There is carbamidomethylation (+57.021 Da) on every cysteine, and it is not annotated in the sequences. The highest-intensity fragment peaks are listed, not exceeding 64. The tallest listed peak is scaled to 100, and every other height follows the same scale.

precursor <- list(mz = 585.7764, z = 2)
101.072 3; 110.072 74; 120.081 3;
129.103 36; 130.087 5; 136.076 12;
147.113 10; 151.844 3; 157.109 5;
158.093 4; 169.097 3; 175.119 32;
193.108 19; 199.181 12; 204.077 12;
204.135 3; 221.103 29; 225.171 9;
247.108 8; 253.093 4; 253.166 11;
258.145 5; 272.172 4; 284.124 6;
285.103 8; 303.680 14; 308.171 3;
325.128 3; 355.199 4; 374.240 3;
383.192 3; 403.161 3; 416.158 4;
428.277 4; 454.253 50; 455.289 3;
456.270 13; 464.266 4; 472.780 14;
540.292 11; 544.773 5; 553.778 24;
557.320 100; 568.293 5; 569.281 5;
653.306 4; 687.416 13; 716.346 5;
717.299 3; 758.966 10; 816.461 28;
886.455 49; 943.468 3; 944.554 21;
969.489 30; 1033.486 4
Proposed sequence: HM(+15.99)GLFDHAAR
Confidence in the match: 0.99
Could also be: none in contention
Modifications: oxidation on M2 | Chemical formula: C50H75N17O14S | Calculated monoisotopic mass: 1169.5400 Da | Precursor error: -1.5 ppm | Matched intensity: 43% | Backbone bonds with an ion: 6 of 9 | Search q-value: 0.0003 | Measured neutral mass: 1169.538 Da | Order not fixed by the main ion series: G3-L4, H7-A9
Assigned peaks: 110.072 -> H immonium, 454.253 -> y4, 886.455 -> y8, 175.119 -> y1, 969.489 -> y9-64, 221.103 -> b2-64, 553.778 -> prec-64(2+), 285.103 -> b2, 569.281 -> y5, 157.109 -> y1-18, 716.346 -> y6, 158.093 -> y1-17, 1033.486 -> y9, 653.306 -> b6-64, 717.299 -> b6, 120.081 -> F immonium

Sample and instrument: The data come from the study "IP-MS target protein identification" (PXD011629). Sample conditions: material: SDS-PAGE gel band of immunoprecipitate; treatment: immunoprecipitation with monoclonal antibody; extract: antibody pull-down, in-gel digest. Enzyme: trypsin. The peptide ions were fragmented by HCD.